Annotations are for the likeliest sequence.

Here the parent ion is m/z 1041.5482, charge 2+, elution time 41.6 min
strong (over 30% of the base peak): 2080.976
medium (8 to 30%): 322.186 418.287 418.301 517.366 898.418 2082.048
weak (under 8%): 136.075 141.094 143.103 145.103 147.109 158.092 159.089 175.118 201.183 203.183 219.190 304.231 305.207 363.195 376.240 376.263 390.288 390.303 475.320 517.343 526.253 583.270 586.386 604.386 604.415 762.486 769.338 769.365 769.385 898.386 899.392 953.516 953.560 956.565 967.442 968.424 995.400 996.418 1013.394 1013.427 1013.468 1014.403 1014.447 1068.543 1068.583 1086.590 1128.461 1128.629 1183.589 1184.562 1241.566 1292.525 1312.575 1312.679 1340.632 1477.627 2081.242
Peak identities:
175.12 y1 +R
322.19 y2 +F
1241.57 y11
1340.63 y12 +V
475.32 b2 +(+304.21)-AV
956.57 b7
1128.63 b9 +GD
158.09 y1-NH3
526.25 y9-H2O(2+)
Interpretation: (+304.21)-AVGPIVDGDAVVTFN(+0.98)FR
Confidence in the match: 0.60
Other candidates: (+304.21)-AVGPIVDGDAVVTFNFR via the M+1 peak, 0.05; other, 0.35
Neutral mass: 2081.082 Da

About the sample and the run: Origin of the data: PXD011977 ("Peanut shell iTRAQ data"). Taxon: Arachis hypogaea. Sample conditions: run type: fraction series; material: shell; extract: high-pH reversed-phase peptide fraction; itraq channels: mixed treatment conditions. Enzymatic digestion was performed using trypsin. MS/MS acquired on TripleTOF 5600.